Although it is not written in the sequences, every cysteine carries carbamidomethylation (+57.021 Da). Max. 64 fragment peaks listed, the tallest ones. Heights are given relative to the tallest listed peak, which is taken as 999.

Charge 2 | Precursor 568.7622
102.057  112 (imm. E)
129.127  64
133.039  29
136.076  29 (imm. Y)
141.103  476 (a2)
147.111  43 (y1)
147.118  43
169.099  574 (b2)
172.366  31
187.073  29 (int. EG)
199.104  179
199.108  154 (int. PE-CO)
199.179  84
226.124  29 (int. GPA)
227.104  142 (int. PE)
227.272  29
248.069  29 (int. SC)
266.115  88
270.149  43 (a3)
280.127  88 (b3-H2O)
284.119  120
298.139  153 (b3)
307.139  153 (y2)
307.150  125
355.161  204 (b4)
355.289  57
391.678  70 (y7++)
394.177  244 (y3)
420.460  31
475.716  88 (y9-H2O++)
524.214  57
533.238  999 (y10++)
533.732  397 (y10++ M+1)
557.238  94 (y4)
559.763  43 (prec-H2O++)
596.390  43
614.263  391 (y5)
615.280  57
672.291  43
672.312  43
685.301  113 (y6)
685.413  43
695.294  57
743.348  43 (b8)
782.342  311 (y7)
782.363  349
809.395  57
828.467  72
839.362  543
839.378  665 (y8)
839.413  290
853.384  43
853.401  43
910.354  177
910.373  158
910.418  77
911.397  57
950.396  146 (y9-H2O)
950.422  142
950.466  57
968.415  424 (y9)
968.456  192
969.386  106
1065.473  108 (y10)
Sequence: APEGPAGYSCK (fairly confident)
Modified residues: only the fixed ones; Error: +11.5 ppm; Cleavages seen: 10 of 10; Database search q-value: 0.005; Measured neutral mass: 1135.510 Da; Cleavage: one end was not made by the enzyme; Order taken from the database: none

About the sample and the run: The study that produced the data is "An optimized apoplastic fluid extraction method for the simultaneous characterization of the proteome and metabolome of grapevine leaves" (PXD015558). Species: Vitis vinifera. Apoplastic fluid from vacuum-infiltrated leaves; proteins precipitated with ammonium acetate in methanol, separated by 1D gel into two fractions, in-gel trypsin digestion; nanoLC425 Eksigent coupled to a TripleTOF 6600, search against NCBI Vitis vinifera. The sample: material: leaf apoplastic fluid; extract: apoplastic proteins, methanol/ammonium acetate precipitated, in-gel trypsin digest. The peptides come from proteins digested with trypsin. The peptides were measured on TripleTOF 6600.